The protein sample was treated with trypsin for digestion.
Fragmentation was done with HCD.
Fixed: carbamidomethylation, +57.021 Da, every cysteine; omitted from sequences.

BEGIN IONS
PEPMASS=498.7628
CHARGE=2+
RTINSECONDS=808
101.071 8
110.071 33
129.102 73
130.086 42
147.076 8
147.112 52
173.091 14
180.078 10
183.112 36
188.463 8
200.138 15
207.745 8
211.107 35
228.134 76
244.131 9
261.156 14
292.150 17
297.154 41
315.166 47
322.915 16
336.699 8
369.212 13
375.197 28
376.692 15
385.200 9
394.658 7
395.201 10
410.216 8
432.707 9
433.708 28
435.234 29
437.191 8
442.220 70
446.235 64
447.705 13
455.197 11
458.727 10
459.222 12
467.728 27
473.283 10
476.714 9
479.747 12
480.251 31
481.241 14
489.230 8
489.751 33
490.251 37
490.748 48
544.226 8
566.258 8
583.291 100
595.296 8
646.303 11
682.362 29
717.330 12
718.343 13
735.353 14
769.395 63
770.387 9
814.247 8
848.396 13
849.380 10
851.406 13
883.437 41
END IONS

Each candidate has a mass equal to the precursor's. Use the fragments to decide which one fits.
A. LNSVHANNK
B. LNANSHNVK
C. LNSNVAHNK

A
The number of matched b and y ions is 13 for A, 6 for B and 9 for C.

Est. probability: 99%
Peak assignments: y1 (147.112) | y2 (261.156) | y3 (375.197) | y4 (446.235) | y5 (583.291) | y5++ (292.150) | y6 (682.362) | y7 (769.395) | y7++ (385.200) | y8 (883.437) | y8++ (442.220) | b2 (228.134) | b3 (315.166) | y1-H2O (129.102) | y1-NH3 (130.086) | y2-NH3 (244.131) | y8-NH3++ (433.708) | b2-NH3 (211.107) | b3-H2O (297.154) | a2 (200.138) | precursor-NH3++ (490.251) | int(SVHA) (395.201) | int(HANN) (437.191) | imm(H) (110.071)